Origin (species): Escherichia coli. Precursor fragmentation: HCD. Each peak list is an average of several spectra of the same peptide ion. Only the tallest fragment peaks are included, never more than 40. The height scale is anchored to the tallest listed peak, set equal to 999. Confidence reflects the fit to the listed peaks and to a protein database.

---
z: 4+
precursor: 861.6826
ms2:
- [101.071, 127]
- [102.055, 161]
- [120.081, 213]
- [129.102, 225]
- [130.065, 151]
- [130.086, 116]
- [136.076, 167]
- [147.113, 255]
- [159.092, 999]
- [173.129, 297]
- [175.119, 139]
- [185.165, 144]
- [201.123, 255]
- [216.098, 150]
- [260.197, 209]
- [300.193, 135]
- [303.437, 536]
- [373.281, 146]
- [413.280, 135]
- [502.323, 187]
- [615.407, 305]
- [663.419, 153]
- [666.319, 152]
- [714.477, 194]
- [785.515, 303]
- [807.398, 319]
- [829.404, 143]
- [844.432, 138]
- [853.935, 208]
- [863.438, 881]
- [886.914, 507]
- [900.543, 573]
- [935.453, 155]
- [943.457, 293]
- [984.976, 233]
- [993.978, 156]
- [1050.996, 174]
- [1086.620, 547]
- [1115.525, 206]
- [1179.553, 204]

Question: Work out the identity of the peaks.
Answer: {"101.07": "immonium Q", "102.06": "immonium E", "129.10": "y1-H2O", "130.09": "y1-NH3", "147.11": "y1", "159.09": "immonium W", "173.13": "a2", "201.12": "b2", "216.10": "internal TN", "260.20": "y2", "300.19": "b3", "373.28": "y3", "413.28": "b4", "502.32": "y4", "615.41": "y5", "663.42": "b6", "666.32": "b11++", "714.48": "y6", "785.52": "y7", "829.40": "b15++", "886.91": "b16++", "900.54": "y8", "943.46": "b17++", "984.98": "b18-H2O++", "993.98": "b18++", "1051.00": "b19++", "1086.62": "y9", "1115.53": "b20++", "1179.55": "b21++"}

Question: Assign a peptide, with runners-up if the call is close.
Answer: SIVLLHPC(cam)C(cam)HNPTGADLTNEQWDAVIEILK
Posterior probability: 0.99

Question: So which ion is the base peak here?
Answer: The m/z 159.092 peak is immonium W, meaning the immonium ion of tryptophan.

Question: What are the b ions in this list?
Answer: b2, b3, b4, b6, b11, b15, b16, b17, b18, b19, b20 and b21.

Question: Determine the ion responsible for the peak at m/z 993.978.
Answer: m/z 993.978 is labelled b18++, which refers to the first 18 residues (SIVLLHPCCHNPTGADLT), charge 2+.